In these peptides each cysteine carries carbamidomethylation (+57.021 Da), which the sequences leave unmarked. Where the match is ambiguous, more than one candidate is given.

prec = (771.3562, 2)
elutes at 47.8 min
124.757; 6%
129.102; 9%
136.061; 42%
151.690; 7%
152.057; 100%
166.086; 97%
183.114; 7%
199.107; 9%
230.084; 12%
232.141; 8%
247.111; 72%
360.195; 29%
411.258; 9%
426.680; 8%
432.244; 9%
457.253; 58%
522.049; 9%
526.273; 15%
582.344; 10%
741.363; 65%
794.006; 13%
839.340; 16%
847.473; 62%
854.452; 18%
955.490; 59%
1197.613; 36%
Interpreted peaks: none made
Candidates, best first: unassigned
Precursor neutral mass: 1540.698 Da

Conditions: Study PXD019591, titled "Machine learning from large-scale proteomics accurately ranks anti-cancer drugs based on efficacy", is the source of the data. Source species: Homo sapiens. Experimental condition: material: cancer cell line. Digestion: trypsin. The measurements were made on Q Exactive Plus.